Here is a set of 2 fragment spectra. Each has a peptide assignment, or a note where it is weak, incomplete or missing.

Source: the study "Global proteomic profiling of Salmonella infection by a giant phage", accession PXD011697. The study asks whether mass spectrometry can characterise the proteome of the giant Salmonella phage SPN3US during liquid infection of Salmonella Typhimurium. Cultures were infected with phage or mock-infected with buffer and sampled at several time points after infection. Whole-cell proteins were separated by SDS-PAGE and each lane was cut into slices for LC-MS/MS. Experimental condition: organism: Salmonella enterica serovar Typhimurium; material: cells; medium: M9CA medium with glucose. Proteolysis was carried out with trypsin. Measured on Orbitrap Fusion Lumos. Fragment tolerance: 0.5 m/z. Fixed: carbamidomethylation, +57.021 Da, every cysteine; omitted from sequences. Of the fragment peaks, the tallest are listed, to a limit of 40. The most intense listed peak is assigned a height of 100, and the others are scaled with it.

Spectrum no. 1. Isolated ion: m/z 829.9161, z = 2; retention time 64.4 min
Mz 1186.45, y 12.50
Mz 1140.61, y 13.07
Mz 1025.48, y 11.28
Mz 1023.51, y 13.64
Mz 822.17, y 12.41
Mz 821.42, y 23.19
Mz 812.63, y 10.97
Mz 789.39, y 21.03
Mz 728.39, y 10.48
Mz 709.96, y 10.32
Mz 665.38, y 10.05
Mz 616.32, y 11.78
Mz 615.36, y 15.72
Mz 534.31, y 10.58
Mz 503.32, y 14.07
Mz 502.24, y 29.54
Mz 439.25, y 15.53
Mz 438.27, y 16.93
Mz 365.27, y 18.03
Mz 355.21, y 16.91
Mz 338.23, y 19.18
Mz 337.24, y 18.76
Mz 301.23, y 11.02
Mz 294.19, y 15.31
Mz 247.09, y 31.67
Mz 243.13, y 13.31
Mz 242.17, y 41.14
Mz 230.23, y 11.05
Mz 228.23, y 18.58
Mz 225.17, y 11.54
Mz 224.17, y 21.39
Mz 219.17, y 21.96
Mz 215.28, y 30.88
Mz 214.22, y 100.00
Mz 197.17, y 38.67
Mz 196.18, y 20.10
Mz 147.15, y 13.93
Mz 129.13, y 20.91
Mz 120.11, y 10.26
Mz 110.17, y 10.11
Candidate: QLLTDNMDILHAM[+15.9949]K
Match confidence: 0.50
Could also be: QILTDNMDILHAM[+15.9949]K 0.50
These differ only by I and L, which have the same mass.
Neutral mass: 1657.818 Da
Fragment ions, assuming the first: 147.15 y1 | 294.19 y2 | 365.27 y3 | 502.24 y4 | 615.36 y5 | 728.39 y6 | 242.17 b2 | 355.21 b3 | 129.13 y1-H2O | 224.17 b2-H2O | 337.24 b3-H2O | 338.23 b3-NH3 | 438.27 b4-H2O | 1140.61 b10-NH3 | 214.22 a2 | 110.17 immonium H

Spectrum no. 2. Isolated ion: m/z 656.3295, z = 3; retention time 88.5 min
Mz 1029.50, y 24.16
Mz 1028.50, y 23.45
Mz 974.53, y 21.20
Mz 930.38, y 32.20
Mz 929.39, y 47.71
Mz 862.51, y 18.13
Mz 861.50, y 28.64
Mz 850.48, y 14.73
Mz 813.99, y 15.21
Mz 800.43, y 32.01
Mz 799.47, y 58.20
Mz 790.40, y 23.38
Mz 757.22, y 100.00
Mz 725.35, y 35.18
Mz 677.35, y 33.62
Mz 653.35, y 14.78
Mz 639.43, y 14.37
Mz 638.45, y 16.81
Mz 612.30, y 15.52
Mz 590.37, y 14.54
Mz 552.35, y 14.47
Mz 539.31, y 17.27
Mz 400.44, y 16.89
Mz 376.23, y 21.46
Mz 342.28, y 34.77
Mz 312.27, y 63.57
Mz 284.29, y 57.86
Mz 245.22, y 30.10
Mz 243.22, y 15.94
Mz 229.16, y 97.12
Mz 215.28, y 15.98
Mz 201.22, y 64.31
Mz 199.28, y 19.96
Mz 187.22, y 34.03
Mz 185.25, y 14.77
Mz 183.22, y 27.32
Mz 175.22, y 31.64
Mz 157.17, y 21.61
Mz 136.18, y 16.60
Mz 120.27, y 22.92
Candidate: VEILPMM[+15.9949]YLALSYDHR
Match confidence: 0.50
Could also be: VEILPM[+15.9949]MYLALSYDHR 0.45
Localization is not certain.
Neutral mass: 1965.967 Da
Fragment ions, assuming the first: 175.22 y1 | 312.27 y2 | 590.37 y4 | 677.35 y5 | 790.40 y6 | 861.50 y7 | 974.53 y8 | 757.22 y12++ | 229.16 b2 | 342.28 b3 | 552.35 b5 | 157.17 y1-H2O | 201.22 a2 | 136.18 immonium Y | 862.51 y7 iso1